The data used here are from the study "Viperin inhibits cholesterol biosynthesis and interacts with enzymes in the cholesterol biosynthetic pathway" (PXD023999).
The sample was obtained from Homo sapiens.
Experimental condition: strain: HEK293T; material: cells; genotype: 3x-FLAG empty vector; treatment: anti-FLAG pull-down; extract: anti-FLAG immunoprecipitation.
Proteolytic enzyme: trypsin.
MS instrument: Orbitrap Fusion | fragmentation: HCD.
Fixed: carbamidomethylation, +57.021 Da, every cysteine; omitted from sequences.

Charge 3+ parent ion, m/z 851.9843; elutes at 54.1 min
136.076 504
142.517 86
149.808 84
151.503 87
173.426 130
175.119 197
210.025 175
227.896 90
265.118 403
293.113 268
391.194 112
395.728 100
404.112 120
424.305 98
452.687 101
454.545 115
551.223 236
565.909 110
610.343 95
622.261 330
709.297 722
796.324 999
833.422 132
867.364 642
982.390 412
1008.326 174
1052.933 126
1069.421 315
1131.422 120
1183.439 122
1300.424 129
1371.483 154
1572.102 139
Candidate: YESYGMHSDDDANSDASSACSER (firm)
Theoretical neutral mass: 2552.9292 Da | Mass error: +0.7 ppm | Bond coverage: 11 of 22 | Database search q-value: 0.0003 | Protein match: CLIP-associating protein 2 (CLASP2, O75122) | Location: 614-636 | Neutral mass: 2552.931 Da | Residues the ladder does not order: Y1-E2, S3-A12, S21-E22
What each peak is:
136.076 immonium Y
175.119 y1
265.118 a2
293.113 b2
391.194 y3
551.223 y4
622.261 y5
709.297 y6
796.324 y7
867.364 y8
982.390 y9
1069.421 y10
1131.422 y21(2+)
1371.483 b12